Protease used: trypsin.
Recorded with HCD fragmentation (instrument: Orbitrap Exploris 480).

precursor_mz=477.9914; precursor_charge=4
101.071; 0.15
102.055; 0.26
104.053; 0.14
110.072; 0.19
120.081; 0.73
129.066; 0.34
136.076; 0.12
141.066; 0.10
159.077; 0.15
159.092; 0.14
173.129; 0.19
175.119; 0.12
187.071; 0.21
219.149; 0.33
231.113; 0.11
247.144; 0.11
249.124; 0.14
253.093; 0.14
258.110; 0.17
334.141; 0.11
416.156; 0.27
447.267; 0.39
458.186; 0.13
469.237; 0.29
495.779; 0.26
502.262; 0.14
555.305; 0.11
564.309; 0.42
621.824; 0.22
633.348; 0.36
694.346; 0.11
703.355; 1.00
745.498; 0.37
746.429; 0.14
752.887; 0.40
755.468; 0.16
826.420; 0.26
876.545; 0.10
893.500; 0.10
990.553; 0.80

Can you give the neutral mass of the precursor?
Neutral mass = 4 × (m/z − 1.00728) = 1907.936 Da.

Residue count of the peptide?
A total of 16 residues.

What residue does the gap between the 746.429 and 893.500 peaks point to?
The interval measures 147.071 and matches phenylalanine (F), residue mass 147.068.

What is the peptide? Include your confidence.
AGEFVYDHPFLWGSKR
Chance of being right: 0.99

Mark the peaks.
{"703.355": "y11^2", "990.553": "y8", "120.081": "imm F", "564.309": "y9^2", "752.887": "y12^2", "447.267": "y4", "633.348": "y5", "129.066": "b2", "219.149": "int FV-28", "469.237": "y11^3", "416.156": "int YDH", "495.779": "y8^2", "102.055": "imm E", "826.420": "y13^2", "621.824": "y10^2", "187.071": "int GE", "110.072": "imm H", "258.110": "b3", "101.071": "a2", "159.077": "int GE-28", "253.093": "int DH", "159.092": "imm W", "502.262": "y12^3", "746.429": "y6", "175.119": "y1", "136.076": "imm Y", "334.141": "int GEF", "555.305": "y9-18^2", "247.144": "int FV", "694.346": "y11-18^2", "893.500": "y7"}